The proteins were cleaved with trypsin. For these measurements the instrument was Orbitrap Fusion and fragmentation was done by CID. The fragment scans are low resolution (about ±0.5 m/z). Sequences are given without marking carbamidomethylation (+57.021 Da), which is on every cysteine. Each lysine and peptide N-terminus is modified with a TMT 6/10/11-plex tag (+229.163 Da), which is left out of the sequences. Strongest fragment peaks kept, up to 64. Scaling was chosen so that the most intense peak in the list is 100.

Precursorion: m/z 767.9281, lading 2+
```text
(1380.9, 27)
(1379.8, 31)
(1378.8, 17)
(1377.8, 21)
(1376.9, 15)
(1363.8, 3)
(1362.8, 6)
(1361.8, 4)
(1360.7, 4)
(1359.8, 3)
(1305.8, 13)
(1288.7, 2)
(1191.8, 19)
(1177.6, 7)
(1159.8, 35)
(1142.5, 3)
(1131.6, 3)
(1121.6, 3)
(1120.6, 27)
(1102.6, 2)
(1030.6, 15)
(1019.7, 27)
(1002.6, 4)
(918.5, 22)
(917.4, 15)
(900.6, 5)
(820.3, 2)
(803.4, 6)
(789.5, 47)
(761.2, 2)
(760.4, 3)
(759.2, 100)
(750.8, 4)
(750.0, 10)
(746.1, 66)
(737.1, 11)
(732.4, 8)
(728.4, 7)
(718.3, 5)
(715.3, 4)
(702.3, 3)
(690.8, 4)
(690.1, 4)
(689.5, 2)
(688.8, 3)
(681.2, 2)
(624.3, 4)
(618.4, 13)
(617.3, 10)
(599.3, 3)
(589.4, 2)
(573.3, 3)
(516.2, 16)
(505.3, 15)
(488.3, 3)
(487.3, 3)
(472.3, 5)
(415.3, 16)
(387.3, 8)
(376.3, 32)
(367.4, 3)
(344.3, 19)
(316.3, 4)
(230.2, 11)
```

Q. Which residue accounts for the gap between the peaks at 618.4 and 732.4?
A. Gap of 114.0 observed, consistent with residue mass 114.0 for asparagine (N).

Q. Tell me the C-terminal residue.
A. Lysine, symbol K.

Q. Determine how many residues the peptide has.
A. It contains 10 residues.

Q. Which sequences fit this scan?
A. NATTEGNLEK, confident, 99%

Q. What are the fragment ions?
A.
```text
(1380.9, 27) unknown
(1379.8, 31) unknown
(1378.8, 17) unknown
(1377.8, 21) unknown
(1376.9, 15) unknown
(1363.8, 3) unknown
(1362.8, 6) unknown
(1361.8, 4) unknown
(1360.7, 4) unknown
(1359.8, 3) unknown
(1305.8, 13) unknown
(1288.7, 2) unknown
(1191.8, 19) y9
(1177.6, 7) unknown
(1159.8, 35) b9
(1142.5, 3) b9-NH3
(1131.6, 3) a9
(1121.6, 3) y8 isotope
(1120.6, 27) y8
(1102.6, 2) y8-H2O
(1030.6, 15) b8
(1019.7, 27) y7
(1002.6, 4) unknown
(918.5, 22) y6
(917.4, 15) b7
(900.6, 5) unknown
(820.3, 2) unknown
(803.4, 6) b6
(789.5, 47) y5
(761.2, 2) unknown
(760.4, 3) unknown
(759.2, 100) p-H2O 2+
(750.8, 4) unknown
(750.0, 10) unknown
(746.1, 66) unknown
(737.1, 11) unknown
(732.4, 8) y4
(728.4, 7) b5-H2O
(718.3, 5) unknown
(715.3, 4) unknown
(702.3, 3) unknown
(690.8, 4) unknown
(690.1, 4) unknown
(689.5, 2) unknown
(688.8, 3) unknown
(681.2, 2) unknown
(624.3, 4) unknown
(618.4, 13) y3
(617.3, 10) b4
(599.3, 3) b4-H2O
(589.4, 2) a4
(573.3, 3) unknown
(516.2, 16) b3
(505.3, 15) y2
(488.3, 3) unknown
(487.3, 3) y2-H2O
(472.3, 5) unknown
(415.3, 16) b2
(387.3, 8) a2
(376.3, 32) y1
(367.4, 3) unknown
(344.3, 19) b1
(316.3, 4) a1
(230.2, 11) unknown
```

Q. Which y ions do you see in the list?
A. y1, y2, y3, y4, y5, y6, y7, y8 and y9.

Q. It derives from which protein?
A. Rubrerythrin family protein (PAPYR_10151, A0ABQ8U6J6), residues 63 to 72.

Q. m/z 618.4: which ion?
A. That's y3 at m/z 618.4, in other words the last 3 residues (LEK), charge 1+.